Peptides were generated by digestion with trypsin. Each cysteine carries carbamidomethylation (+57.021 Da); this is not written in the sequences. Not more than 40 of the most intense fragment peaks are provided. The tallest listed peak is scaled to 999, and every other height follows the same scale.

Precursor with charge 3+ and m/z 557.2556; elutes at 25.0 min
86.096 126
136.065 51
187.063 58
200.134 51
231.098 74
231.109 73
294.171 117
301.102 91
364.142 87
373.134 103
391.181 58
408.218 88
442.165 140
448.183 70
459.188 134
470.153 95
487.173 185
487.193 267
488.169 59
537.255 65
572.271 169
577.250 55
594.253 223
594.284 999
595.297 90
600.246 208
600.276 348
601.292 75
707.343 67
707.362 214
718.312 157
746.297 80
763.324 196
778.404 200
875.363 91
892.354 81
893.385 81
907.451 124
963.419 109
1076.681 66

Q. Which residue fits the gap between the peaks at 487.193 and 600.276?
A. The step is 113.083; leucine or isoleucine (L/I) has residue mass 113.084 and matches it.

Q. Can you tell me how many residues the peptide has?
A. Residue count: 14.

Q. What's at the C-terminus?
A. Residue: lysine (K).

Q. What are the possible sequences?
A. (-17.03)-QFNNLYEALGENFK
Estimated confidence: near certain, 99%

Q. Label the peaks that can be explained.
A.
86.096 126 Imm-L/I
136.065 51 ?
187.063 58 ?
200.134 51 ?
231.098 74 ?
231.109 73 a2
294.171 117 ?
301.102 91 ?
364.142 87 ?
373.134 103 ?
391.181 58 ?
408.218 88 y3
442.165 140 ?
448.183 70 GENF internal
459.188 134 ?
470.153 95 ?
487.173 185 ?
487.193 267 b4
488.169 59 ?
537.255 65 y4
572.271 169 ?
577.250 55 y5-17
594.253 223 ?
594.284 999 y5
595.297 90 ?
600.246 208 ?
600.276 348 b5
601.292 75 ?
707.343 67 ?
707.362 214 y6
718.312 157 ?
746.297 80 b6-17
763.324 196 b6
778.404 200 y7
875.363 91 b7-17
892.354 81 ?
893.385 81 ?
907.451 124 y8
963.419 109 b8
1076.681 66 ?

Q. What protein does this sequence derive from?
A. Glutathionylspermidine synthase preATP-grasp family protein (EC574_00215, A0A083YCV7, Helicobacter pylori), residues 144 to 157; number of other genes with the same peptide: 37.